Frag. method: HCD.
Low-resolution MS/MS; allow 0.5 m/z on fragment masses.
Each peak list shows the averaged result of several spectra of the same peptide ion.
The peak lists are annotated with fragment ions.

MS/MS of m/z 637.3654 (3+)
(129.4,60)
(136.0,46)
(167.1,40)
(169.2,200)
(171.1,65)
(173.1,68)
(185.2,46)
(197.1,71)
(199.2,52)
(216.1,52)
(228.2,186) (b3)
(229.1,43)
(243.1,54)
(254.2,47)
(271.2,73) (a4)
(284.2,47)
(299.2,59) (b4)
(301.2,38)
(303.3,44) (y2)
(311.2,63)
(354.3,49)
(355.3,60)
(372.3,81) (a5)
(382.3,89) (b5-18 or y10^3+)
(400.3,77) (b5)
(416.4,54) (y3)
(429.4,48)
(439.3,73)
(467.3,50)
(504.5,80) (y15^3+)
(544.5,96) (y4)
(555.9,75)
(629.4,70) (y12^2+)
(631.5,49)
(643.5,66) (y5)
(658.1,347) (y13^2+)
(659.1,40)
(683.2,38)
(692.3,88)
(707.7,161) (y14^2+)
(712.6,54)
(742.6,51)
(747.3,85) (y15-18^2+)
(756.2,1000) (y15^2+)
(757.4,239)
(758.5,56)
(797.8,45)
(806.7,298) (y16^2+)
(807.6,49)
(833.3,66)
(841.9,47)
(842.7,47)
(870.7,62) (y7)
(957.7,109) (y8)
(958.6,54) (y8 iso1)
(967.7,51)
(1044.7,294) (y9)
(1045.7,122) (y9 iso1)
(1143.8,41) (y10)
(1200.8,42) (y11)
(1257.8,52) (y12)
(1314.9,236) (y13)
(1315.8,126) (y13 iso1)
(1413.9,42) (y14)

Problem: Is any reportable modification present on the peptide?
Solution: No modifications to list.

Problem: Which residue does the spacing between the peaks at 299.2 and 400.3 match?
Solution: The step is 101.1; threonine (T) has residue mass 101.0 and matches it.

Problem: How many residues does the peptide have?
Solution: 20 residues in total.

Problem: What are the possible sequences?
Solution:
1) GGLATPVGGGVSSLNVQLRK - 0.99

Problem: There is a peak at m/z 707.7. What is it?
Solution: The annotation at m/z 707.7 is y14^2+, which stands for the last 14 residues (VGGGVSSLNVQLRK), charge 2+.

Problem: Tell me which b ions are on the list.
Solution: b3, b4 and b5.

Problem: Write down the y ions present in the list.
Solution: y2, y3, y4, y5, y7, y8, y9, y10, y11, y12, y13, y14, y15 and y16.